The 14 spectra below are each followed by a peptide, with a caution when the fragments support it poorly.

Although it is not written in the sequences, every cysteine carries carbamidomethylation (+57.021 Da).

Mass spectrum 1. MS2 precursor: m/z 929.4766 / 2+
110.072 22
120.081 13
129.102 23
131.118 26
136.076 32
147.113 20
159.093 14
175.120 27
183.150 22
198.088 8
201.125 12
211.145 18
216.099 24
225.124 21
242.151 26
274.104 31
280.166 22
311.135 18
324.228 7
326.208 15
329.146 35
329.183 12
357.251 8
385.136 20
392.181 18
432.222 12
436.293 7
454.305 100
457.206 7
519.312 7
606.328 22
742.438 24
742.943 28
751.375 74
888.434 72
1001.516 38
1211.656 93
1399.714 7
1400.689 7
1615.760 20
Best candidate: IQSEGMPILHGYVGAER selected as M+1
Est. probability: 99%
Molecular formula: C81H129N23O25S; Share of listed intensity explained: 56%; Order not shown by the fragments: I1-Q2, G5-M6, P7-I8, G11-V13, G14-E16
Fragment annotation: 1211.656 [y(11)] | 751.375 [y(7)] | 888.434 [y(8)] | 1001.516 [y(9)] | 136.076 [imm(Y)] | 274.104 [internal SEG] | 175.120 [y(1)] | 242.151 [b(2)] | 216.099 [internal QS] | 183.150 [internal PI-CO] | 606.328 [y(11)++] | 110.072 [imm(H)] | 225.124 [b(2)-NH3] | 211.145 [internal PI] | 432.222 [y(4)] | 329.183 [b(3)] | 198.088 [internal QS-H2O] | 324.228 [internal PIL] | 1399.714 [y(13)]

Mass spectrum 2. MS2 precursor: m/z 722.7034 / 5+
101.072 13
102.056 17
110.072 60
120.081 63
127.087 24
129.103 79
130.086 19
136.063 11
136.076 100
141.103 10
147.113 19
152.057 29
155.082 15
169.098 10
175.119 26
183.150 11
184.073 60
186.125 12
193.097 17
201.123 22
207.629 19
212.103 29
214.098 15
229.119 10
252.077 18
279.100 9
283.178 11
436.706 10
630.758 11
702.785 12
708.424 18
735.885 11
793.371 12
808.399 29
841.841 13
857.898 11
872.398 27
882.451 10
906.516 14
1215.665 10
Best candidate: GPGVHHNFDDS[Phospho]DSGYDLEDNGNKGKPFGM[Oxidation]GGYK selected as M+2
Est. probability: 70%
Not ruled out: GPGVHHNFDDSDS[Phospho]GYDLEDNGNKGKPFGM[Oxidation]GGYK selected as M+2 (15%)
Fragment annotation for the first candidate: 136.076 [imm(Y)] | 129.103 [y(1)-H2O] | 120.081 [imm(F)] | 110.072 [imm(H)] | 808.399 [y(8)-CH4SO] | 212.103 [b(3)] | 872.398 [y(8)] | 127.087 [a(2)] | 201.123 [internal DL-CO] | 130.086 [y(1)-NH3] | 147.113 [y(1)] | 102.056 [imm(E)] | 155.082 [b(2)] | 186.125 [internal KG] | 702.785 [b(14)-H3PO4++] | 793.371 [y(15)++] | 283.178 [internal GKP] | 630.758 [b(12)-H3PO4++] | 857.898 [y(16)++] | 229.119 [internal DL] | 436.706 [y(8)++] | 279.100 [internal YD]

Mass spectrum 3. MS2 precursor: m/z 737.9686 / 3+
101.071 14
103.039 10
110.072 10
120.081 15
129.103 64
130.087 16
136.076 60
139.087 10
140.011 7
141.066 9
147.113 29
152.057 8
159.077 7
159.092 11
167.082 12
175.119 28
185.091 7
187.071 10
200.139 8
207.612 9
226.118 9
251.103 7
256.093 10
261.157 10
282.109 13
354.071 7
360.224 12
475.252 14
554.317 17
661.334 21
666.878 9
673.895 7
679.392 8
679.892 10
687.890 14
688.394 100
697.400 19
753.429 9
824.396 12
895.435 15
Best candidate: ADS[Phospho]PDDTKDYQAYWDNVK selected as M+1
Est. probability: 85%
Molecular formula: C93H132N23O38P; Share of listed intensity explained: 45%; Order not shown by the fragments: A1-D2, P4-Q11, N16-V17
Fragment annotation: 129.103 [y(1)-H2O] | 136.076 [imm(Y)] | 147.113 [y(1)] | 661.334 [y(5)] | 130.087 [y(1)-NH3] | 895.435 [y(7)] | 475.252 [y(4)] | 101.071 [imm(Q)] | 824.396 [y(6)] | 360.224 [y(3)] | 159.092 [imm(W)] | 256.093 [b(3)-H3PO4] | 187.071 [b(2)] | 159.077 [a(2)] | 354.071 [b(3)]

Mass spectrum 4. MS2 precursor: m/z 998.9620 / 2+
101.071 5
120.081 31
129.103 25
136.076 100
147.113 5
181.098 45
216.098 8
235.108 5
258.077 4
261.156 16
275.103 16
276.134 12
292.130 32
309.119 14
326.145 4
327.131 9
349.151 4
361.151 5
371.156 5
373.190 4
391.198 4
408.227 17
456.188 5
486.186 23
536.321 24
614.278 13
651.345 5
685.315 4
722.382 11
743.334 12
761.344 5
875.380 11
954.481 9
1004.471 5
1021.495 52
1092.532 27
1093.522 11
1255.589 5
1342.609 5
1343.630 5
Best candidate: YQGGTFSYAPSDADKFNK selected as M+1
Est. probability: 99%
Molecular formula: C90H126N22O30; Share of listed intensity explained: 73%; Order not shown by the fragments: Y1-Q2, G4-S7, P10-D12
Fragment annotation: 136.076 [imm(Y)] | 1021.495 [y(9)] | 292.130 [b(2)] | 120.081 [imm(F)] | 1092.532 [y(10)] | 129.103 [y(1)-H2O] | 536.321 [y(4)] | 486.186 [internal PSDAD] | 408.227 [y(3)] | 275.103 [b(2)-NH3] | 261.156 [y(2)] | 614.278 [internal PSDADK] | 722.382 [y(6)] | 216.098 [internal GGT] | 1004.471 [y(9)-NH3] | 371.156 [internal APSD] | 101.071 [imm(Q)] | 1255.589 [y(11)] | 651.345 [y(5)] | 147.113 [y(1)] | 235.108 [internal FS] | 349.151 [b(3)] | 391.198 [y(3)-NH3]

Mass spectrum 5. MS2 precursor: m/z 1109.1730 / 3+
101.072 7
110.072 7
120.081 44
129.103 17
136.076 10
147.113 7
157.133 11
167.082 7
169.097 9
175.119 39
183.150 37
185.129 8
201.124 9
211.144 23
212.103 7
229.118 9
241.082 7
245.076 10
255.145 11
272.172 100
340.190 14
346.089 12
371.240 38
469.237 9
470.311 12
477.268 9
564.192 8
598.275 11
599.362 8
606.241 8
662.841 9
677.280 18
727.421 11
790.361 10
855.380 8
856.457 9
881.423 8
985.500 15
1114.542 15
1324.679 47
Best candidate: AIDDDFILT[Phospho]ISDNEEDIPLEEEQEVVPR selected as M+2
Est. probability: 45%
Not ruled out: AIDDDFILTIS[Phospho]DNEEDIPLEEEQEVVPR selected as M+2 (30%); AIDDDFILTIS[Phospho]DN[Deamidated]EEDIPLEEEQEVVPR selected as M+1 (15%)
Fragment annotation for the first candidate: 272.172 [y(2)] | 1324.679 [y(11)] | 120.081 [imm(F)] | 175.119 [y(1)] | 371.240 [y(3)] | 183.150 [internal IP-CO] | 211.144 [internal IP] | 677.280 [b(6)] | 1114.542 [y(9)] | 985.500 [y(8)] | 340.190 [internal PLE] | 470.311 [y(4)] | 346.089 [internal DDD] | 255.145 [y(2)-NH3] | 598.275 [internal PLEEE] | 157.133 [a(2)] | 727.421 [y(6)] | 245.076 [internal ED] | 790.361 [b(7)] | 662.841 [y(11)++] | 856.457 [y(7)] | 201.124 [internal IS] | 229.118 [internal ID] | 185.129 [b(2)] | 599.362 [y(5)] | 101.072 [imm(Q)]

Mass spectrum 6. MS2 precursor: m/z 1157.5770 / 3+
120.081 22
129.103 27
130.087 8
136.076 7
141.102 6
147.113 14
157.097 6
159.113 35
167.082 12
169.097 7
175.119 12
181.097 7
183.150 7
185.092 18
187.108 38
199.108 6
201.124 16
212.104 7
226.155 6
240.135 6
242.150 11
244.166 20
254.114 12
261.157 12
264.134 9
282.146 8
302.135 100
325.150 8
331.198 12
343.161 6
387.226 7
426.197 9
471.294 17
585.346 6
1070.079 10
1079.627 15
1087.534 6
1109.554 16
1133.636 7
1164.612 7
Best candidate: SVDLPSSATSVTSPSVAS[Phospho]PGSILDFDRTGLLSPK selected as M+2
Est. probability: 35%
Not ruled out: SVDLPSSATSVTSPSVASPGS[Phospho]ILDFDRTGLLSPK selected as M+2 (15%); SVDLPSSATSVTSPS[Phospho]VASPGSILDFDRTGLLSPK selected as M+2 (5%)
Fragment annotation for the first candidate: 302.135 [b(3)] | 187.108 [b(2)] | 159.113 [a(2)] | 129.103 [y(1)-H2O] | 120.081 [imm(F)] | 244.166 [y(2)] | 185.092 [internal PS] | 201.124 [internal VT] | 147.113 [y(1)] | 331.198 [y(3)] | 167.082 [internal PS-H2O] | 1070.079 [y(21)-H3PO4++] | 130.087 [y(1)-NH3] | 169.097 [b(2)-H2O] | 1133.636 [y(10)] | 343.161 [internal PSSA] | 157.097 [y(3)-H2O++] | 226.155 [y(2)-H2O]

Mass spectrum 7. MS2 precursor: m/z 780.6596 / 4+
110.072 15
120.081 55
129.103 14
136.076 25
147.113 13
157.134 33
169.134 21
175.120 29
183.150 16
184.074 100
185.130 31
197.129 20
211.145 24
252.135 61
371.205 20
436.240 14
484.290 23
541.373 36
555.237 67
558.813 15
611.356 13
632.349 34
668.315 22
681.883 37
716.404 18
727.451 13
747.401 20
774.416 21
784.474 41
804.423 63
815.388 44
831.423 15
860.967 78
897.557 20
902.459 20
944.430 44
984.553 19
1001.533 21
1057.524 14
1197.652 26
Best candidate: RVDIPPTISHFVMNLPATAIEFLGCYR selected as M+2
Est. probability: 99%
Molecular formula: C142H221N37O38S2; Share of listed intensity explained: 58%; Order not shown by the fragments: R1-D3, P5-H10, P16-A19, G24-Y26
Fragment annotation: 860.967 [b(15)++] | 555.237 [y(4)] | 804.423 [b(14)++] | 120.081 [b(2)-NH3++] | 944.430 [y(7)] | 815.388 [y(6)] | 681.883 [b(12)++] | 632.349 [b(11)++] | 157.134 [internal AI-CO] | 185.130 [internal AI] | 175.120 [y(1)] | 136.076 [imm(Y)] | 211.145 [internal IP] | 484.290 [b(4)] | 668.315 [y(5)] | 747.401 [b(13)++] | 371.205 [b(3)] | 183.150 [internal IP-CO] | 110.072 [imm(H)] | 558.813 [b(10)++] | 1057.524 [y(8)]

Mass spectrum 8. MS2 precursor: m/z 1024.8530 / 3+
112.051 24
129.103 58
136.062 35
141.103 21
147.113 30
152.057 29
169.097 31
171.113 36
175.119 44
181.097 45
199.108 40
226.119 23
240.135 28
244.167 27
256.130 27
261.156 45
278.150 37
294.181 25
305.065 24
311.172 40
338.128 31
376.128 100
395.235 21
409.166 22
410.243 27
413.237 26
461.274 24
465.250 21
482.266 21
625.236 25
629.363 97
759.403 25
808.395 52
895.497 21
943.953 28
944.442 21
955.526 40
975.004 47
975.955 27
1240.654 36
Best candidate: STPTLTTAPAAAVTTAPPT[Phospho]PSTPTQPASLNK selected as M+2
Est. probability: 55%
Fragment annotation: 376.128 [internal PPT[Phospho]] | 629.363 [y(6)] | 129.103 [y(1)-H2O] | 808.395 [y(15)++] | 261.156 [y(2)] | 955.526 [y(9)] | 311.172 [internal APAA] | 1240.654 [y(12)] | 147.113 [y(1)] | 240.135 [internal APA] | 256.130 [internal PAS] | 410.243 [internal PAAAV] | 413.237 [internal TPTL] | 759.403 [y(15)-H3PO4++] | 461.274 [y(4)] | 482.266 [b(5)-H2O]

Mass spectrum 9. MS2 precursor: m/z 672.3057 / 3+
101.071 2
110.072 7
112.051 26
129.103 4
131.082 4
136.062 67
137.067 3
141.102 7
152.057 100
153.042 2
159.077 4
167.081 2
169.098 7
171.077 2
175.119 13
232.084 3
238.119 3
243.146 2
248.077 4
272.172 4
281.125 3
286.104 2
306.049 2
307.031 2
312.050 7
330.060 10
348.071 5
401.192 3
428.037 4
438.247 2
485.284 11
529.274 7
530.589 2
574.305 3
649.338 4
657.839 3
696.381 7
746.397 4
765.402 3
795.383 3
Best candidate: ASPAPPHS[Phospho]PTKS[Phospho]PNPAAAR selected as M+1
Est. probability: 75%
Not ruled out: ASPAPPHSPT[Phospho]KS[Phospho]PNPAAAR selected as M+1 (5%)
Fragment annotation for the first candidate: 175.119 [y(1)] | 485.284 [y(5)] | 696.381 [y(7)] | 110.072 [imm(H)] | 131.082 [a(2)] | 159.077 [b(2)] | 238.119 [b(3)-H2O] | 765.402 [y(8)-H3PO4] | 795.383 [y(15)-H3PO4++] | 243.146 [y(5)++]

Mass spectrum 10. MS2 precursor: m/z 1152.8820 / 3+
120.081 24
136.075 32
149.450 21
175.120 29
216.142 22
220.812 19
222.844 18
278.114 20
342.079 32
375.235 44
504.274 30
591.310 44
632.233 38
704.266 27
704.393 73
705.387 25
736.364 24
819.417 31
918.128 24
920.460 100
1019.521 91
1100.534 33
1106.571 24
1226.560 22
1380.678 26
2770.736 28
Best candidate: ENYNEAVQAGLVEDDGVEAAFDVVTDISESIR selected as M+2
Est. probability: 85%
Molecular formula: C147H228N38O58; Share of listed intensity explained: 68%; Order not shown by the fragments: E1-A20, F21-V23, S30-I31
Fragment annotation: 920.460 [y(8)] | 1019.521 [y(9)] | 704.393 [y(6)] | 375.235 [y(3)] | 591.310 [y(5)] | 632.233 [b(5)-H2O] | 136.075 [imm(Y)] | 819.417 [y(7)] | 504.274 [y(4)] | 175.120 [y(1)] | 704.266 [b(6)-NH3] | 1380.678 [y(12)] | 120.081 [imm(F)] | 278.114 [internal NY]

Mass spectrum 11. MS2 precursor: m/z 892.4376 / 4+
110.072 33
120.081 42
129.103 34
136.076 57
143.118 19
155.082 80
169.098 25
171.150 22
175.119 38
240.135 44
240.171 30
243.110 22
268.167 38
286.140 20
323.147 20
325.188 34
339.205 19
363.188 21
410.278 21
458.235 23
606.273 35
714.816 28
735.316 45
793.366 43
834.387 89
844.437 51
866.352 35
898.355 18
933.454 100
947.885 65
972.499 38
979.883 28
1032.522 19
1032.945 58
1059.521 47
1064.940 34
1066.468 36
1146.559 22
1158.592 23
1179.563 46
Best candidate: DGINQPHALAEEATFINHNFANQVVVENESEK selected as M+2
Est. probability: 85%
Molecular formula: C154H234N44O54; Share of listed intensity explained: 34%; Order not shown by the fragments: D1-I3, N4-E11, E12-T14, F15-Q23, N28-E29, S30-K32
Fragment annotation: 933.454 [y(8)] | 834.387 [y(7)] | 1059.521 [y(18)++] | 735.316 [y(6)] | 120.081 [imm(F)] | 606.273 [y(5)] | 129.103 [y(1)-H2O] | 110.072 [imm(H)] | 1146.559 [b(11)] | 363.188 [y(3)] | 286.140 [b(3)] | 1032.522 [y(9)]

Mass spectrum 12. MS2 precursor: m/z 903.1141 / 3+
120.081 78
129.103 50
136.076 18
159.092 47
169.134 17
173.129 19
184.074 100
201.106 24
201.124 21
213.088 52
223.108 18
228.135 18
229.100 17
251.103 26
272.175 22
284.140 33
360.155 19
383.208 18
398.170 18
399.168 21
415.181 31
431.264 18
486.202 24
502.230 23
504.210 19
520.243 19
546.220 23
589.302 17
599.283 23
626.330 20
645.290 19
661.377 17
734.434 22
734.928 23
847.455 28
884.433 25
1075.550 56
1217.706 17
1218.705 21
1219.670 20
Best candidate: EFKDPWVPDFGSIIPMWMVNVAK selected as M+1
Est. probability: 60%
Fragment annotation: 120.081 [imm(F)] | 1075.550 [y(9)] | 129.103 [y(1)-H2O] | 159.092 [imm(W)] | 415.181 [internal PMW] | 847.455 [y(7)] | 884.433 [b(7)-H2O] | 502.230 [b(4)-H2O] | 546.220 [internal PMWM] | 599.283 [b(5)-H2O] | 201.124 [y(2)-NH3] | 399.168 [internal DPW] | 520.243 [b(4)] | 504.210 [internal PDFGS] | 645.290 [internal PMWMV] | 360.155 [internal PDF] | 383.208 [internal PWV] | 431.264 [y(4)] | 661.377 [y(6)]

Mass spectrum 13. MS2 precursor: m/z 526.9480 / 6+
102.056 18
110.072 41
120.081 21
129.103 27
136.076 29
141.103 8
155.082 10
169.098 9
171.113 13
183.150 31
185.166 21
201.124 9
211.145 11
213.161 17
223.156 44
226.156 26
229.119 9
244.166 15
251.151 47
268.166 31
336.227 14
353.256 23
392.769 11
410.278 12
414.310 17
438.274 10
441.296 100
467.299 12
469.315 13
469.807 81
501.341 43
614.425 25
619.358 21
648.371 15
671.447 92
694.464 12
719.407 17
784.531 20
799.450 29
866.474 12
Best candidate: VLVEEVEDEDLHKPVSSSETPAAPKPKPK selected as M+1
Est. probability: 60%
Fragment annotation: 110.072 [imm(H)] | 129.103 [y(1)-H2O] | 226.156 [y(2)-H2O] | 185.166 [a(2)] | 102.056 [imm(E)] | 213.161 [b(2)] | 244.166 [y(2)] | 469.315 [y(4)] | 694.464 [y(6)] | 467.299 [y(9)++]

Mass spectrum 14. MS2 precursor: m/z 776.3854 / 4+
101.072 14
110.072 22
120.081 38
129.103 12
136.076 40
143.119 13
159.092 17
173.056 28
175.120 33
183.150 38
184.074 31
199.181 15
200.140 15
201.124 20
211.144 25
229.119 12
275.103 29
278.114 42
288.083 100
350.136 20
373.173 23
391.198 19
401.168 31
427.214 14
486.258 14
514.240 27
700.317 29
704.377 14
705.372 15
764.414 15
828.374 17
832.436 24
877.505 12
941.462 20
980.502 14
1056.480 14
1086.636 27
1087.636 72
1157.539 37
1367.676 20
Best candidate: N[Deamidated]GDLLYNIPIHELNQPITDLQWSHDR
Est. probability: 90%
Molecular formula: C138H208N38O44; Share of listed intensity explained: 63%; Order not shown by the fragments: N1-G2, L5-Q15, P16-I17, S23-D25
Fragment annotation: 288.083 [b(3)] | 278.114 [internal YN] | 136.076 [imm(Y)] | 183.150 [internal IP-CO] | 1157.539 [y(9)] | 175.120 [y(1)] | 401.168 [b(4)] | 700.317 [y(5)] | 173.056 [b(2)] | 514.240 [y(4)] | 211.144 [internal IP] | 373.173 [a(4)] | 110.072 [imm(H)] | 1367.676 [y(11)] | 941.462 [y(7)] | 201.124 [internal DL-CO] | 391.198 [internal LYN] | 828.374 [y(6)] | 159.092 [imm(W)] | 101.072 [imm(Q)] | 1056.480 [y(8)] | 704.377 [internal PIHELN] | 229.119 [internal DL]

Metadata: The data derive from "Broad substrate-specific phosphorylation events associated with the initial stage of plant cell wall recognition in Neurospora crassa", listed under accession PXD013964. Material from Neurospora crassa was analysed. Digestion: trypsin. MS instrument: Q Exactive.